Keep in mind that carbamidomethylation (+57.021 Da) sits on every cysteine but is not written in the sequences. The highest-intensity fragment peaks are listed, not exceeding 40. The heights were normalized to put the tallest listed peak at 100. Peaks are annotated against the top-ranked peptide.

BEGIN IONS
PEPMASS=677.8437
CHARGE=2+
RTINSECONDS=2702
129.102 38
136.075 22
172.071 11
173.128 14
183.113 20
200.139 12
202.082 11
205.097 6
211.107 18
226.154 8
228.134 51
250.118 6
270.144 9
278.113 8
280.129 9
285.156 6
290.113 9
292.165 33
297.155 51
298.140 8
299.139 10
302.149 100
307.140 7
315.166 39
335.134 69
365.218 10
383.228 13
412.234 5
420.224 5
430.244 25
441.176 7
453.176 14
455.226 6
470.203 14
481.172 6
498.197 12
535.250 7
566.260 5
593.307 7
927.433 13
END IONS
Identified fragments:
205.097,y1 +W
302.149,y2 +P
430.244,y3 +K
593.307,y4 +Y
927.433,y7 +GNY
228.134,b2 +LN
315.166,b3 +S
412.234,y3-H2O
211.107,b2-NH3
297.155,b3-H2O
298.140,b3-NH3
200.139,a2
172.071,internal GN
202.082,internal NS
226.154,internal KP
250.118,internal NY-CO
278.113,internal NY
285.156,internal IGN
292.165,internal YK
335.134,internal GNY
441.176,internal NYY
455.226,internal YYK
498.197,internal GNYY
136.075,imm Y
Best hit: LNSIGNYYKPW - 99%
Modifications: none
Elemental formula: C65H91N15O17
Monoisotopic mass: 1353.6717 Da
Precursor mass error: +0.8 ppm
Bonds covered: 7 of 10
Taxon: Homo sapiens
Precursor neutral mass: 1353.673 Da
Residues the ladder does not order: L1-N2, G5-Y7

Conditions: Sample from Homo sapiens. Conditions of this sample: clinical group: histologically normal; time: fetal; material: testis; extract: basic reversed-phase peptide fractionation; method: basic reversed-phase fractionation, LTQ Orbitrap Elite; fraction: 23. Fragmentation | HCD.